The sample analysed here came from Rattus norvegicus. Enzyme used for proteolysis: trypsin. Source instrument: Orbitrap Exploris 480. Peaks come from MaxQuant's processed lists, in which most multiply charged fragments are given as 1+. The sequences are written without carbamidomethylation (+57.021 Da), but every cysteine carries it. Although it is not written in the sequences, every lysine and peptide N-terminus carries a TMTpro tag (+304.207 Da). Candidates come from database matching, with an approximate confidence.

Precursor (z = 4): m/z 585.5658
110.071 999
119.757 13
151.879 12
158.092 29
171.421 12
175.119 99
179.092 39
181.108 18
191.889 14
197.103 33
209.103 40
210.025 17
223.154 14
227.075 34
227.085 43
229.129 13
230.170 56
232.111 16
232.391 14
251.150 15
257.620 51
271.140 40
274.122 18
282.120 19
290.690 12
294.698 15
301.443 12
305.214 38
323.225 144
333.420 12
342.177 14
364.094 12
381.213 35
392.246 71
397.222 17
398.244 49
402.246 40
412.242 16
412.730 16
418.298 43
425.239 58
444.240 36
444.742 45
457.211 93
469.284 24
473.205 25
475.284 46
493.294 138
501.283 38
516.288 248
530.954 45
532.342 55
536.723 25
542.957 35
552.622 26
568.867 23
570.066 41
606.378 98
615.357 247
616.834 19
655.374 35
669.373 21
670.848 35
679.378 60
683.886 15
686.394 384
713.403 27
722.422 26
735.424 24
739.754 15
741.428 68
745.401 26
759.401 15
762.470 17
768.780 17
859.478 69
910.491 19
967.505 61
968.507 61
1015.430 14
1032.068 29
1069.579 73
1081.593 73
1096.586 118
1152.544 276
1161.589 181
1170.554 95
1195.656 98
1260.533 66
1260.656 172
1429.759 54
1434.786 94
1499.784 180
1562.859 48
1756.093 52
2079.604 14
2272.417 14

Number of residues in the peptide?
Its length is 19 residues.

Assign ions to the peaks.
- y1+ +R, 175.119
- y4+ +GVA, 402.246
- y5+ +N, 516.288
- y6+ +V, 615.357
- y7+ +A, 686.394
- y9+ +SH, 910.491
- y10+ +G, 967.505
- b1+ +I, 418.298
- b2+ +N, 532.342
- b3+ +M(+15.99), 679.378
- b5++ +AH, 444.240
- b10+, 1429.759
- y1-NH3+, 158.092
- y2-NH3+, 229.129
- y7-NH3+, 669.373
- b7-CH4SO+, 1096.586
- b8-CH4SO+, 1195.656
- int(AH-CO), 181.108
- int(AH), 209.103
- int(HL-CO), 223.154
- int(HL), 251.150
- int(VNG), 271.140
- int(LC), 274.122
- int(GSH), 282.120
- int(AVNG), 342.177
- imm(H), 110.071
- tag ion, 305.214
- y10+ isotope, 968.507

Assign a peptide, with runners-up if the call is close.
INM(+15.99)AHLCVIGSHAVNGVAR 99%

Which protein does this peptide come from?
Glycogen phosphorylase, brain form (Pygb, P53534), residues 440 to 458.

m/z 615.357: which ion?
m/z 615.357 represents y6+, namely the last 6 residues (VNGVAR), charge 1+.